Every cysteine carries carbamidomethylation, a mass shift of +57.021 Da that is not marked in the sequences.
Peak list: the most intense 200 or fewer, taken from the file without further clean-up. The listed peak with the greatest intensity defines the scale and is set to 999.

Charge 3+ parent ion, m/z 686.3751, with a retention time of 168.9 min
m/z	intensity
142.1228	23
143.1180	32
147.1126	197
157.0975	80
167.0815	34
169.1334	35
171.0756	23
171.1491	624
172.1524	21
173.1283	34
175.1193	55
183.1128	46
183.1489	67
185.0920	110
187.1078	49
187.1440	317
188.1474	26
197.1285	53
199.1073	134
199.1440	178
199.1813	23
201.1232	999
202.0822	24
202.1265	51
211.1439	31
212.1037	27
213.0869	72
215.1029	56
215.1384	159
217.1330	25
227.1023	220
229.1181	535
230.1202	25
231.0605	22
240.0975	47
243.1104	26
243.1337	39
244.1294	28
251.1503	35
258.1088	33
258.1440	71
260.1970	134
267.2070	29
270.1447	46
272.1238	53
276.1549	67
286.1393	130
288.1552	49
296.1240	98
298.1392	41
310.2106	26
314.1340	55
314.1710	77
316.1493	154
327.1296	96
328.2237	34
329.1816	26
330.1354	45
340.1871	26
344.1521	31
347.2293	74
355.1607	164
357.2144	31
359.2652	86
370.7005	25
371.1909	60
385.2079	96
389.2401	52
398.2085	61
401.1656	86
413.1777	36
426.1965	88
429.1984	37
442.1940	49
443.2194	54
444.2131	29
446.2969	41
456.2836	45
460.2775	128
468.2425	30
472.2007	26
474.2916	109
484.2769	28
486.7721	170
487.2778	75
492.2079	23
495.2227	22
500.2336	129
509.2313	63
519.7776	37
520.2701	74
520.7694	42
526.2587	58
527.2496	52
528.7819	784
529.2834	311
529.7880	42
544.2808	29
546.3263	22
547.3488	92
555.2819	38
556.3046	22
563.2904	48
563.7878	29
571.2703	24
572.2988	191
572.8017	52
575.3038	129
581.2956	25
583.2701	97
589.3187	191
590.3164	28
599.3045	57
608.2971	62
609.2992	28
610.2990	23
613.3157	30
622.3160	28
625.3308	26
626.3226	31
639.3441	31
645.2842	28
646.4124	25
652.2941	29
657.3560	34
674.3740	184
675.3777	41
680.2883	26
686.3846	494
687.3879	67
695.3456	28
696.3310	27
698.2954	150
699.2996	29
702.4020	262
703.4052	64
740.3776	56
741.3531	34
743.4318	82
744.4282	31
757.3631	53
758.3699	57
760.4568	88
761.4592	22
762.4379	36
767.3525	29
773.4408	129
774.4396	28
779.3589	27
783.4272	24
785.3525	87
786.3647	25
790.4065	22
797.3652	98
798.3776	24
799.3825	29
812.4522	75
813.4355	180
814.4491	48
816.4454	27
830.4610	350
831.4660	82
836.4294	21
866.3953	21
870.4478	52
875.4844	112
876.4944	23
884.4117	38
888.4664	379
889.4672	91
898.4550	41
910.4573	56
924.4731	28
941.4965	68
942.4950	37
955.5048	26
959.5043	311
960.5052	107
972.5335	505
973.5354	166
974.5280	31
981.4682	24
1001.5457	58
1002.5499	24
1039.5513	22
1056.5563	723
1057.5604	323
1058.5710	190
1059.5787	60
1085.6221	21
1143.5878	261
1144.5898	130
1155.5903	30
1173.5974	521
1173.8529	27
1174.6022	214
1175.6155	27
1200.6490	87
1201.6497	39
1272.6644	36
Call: TILSNQTVDIPDNVTVSLK
Confidence: very strong, 99%
Mods: none | Molecular formula: C89H153N23O32 | Mass error: -0.8 ppm
What each peak is: 972.5335 y9; 187.1440 a2; 147.1126 y1; 486.7721 y9(2+); 973.5354 y9+i; 215.1384 b2; 260.1970 y2; 875.4844 y8; 547.3488 y5; 760.4568 y7; 1200.6490 y11; 743.4318 y7-17; 487.2778 y9(2+)+i; 347.2293 y3; 197.1285 b2-18; 446.2969 y4; 1201.6497 y11+i; 657.3560 b6; 328.2237 b3; 639.3441 b6-18; 744.4282 y7-17+i; 310.2106 b3-18; 955.5048 y9-17; 188.1474 a2+i; 646.4124 y6; 876.4944 y8+i; 761.4592 y7+i; 1085.6221 y10
Likely interfering peptide: VVDGLDVVDAIEK (2+, m/z 686.37): 199.1440 b2; 276.1549 y2; 314.1710 b3; 371.1909 b4; 389.2401 y3; 460.2775 y4; 484.2769 b5; 575.3038 y5; 599.3045 b6; 674.3740 y6; 773.4408 y7; 888.4664 y8; 1001.5457 y9; 1058.5710 y10; 1173.5974 y11; 1272.6644 y12

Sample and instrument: The sample was sourced from Danio rerio. Sample conditions: material: whole brain homogenate. The proteins underwent trypsin digestion. Measured on Q Exactive.